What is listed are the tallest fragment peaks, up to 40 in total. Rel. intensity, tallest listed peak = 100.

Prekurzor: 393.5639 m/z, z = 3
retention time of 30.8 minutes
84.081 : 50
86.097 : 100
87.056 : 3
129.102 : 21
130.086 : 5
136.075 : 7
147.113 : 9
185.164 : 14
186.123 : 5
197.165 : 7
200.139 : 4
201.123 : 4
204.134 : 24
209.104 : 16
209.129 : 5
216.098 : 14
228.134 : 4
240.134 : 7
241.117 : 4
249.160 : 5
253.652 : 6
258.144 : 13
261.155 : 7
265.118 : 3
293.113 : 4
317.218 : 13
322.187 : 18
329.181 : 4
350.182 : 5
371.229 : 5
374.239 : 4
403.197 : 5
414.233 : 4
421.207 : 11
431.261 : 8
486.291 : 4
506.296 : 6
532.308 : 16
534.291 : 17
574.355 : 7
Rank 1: KEYILTNLGK (prob. 99%)
Modified residues: none
Chemical formula: C54H91N13O16
Calculated monoisotopic mass: 1177.6707 Da
Error: -0.7 ppm
Bond coverage: 8 of 9
Protein: ATP synthase subunit b', chloroplastic (atpF2, A0T0E8)
Species: Phaeodactylum tricornutum
Neutral mass: 1177.670 Da
Stretches of unproven order: K1-E2
Fragment matches:
84.081 : 50 <imm K-NH3>
86.097 : 100 <imm L/I>
87.056 : 3 <imm N>
129.102 : 21 <y1-H2O>
130.086 : 5 <y1-NH3>
136.075 : 7 <imm Y>
147.113 : 9 <y1>
185.164 : 14 <n/a>
186.123 : 5 <y2-H2O>
197.165 : 7 <n/a>
200.139 : 4 <internal NL-CO>
201.123 : 4 <n/a>
204.134 : 24 <y2>
209.104 : 16 <n/a>
209.129 : 5 <n/a>
216.098 : 14 <internal TN>
228.134 : 4 <internal NL>
240.134 : 7 <b2-H2O>
241.117 : 4 <b2-NH3>
249.160 : 5 <n/a>
253.652 : 6 <n/a>
258.144 : 13 <b2>
261.155 : 7 <n/a>
265.118 : 3 <internal EY-CO>
293.113 : 4 <internal EY>
317.218 : 13 <y3>
322.187 : 18 <n/a>
329.181 : 4 <internal LTN>
350.182 : 5 <n/a>
371.229 : 5 <y7-NH3(2+)>
374.239 : 4 <n/a>
403.197 : 5 <b3-H2O>
414.233 : 4 <y4-NH3>
421.207 : 11 <b3>
431.261 : 8 <y4>
486.291 : 4 <n/a>
506.296 : 6 <a4>
532.308 : 16 <y5>
534.291 : 17 <b4>
574.355 : 7 <n/a>

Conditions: Sample organism: Phaeodactylum tricornutum. Recorded for this sample: material: cells. Enzyme: trypsin. Analysis was carried out on Q Exactive Plus.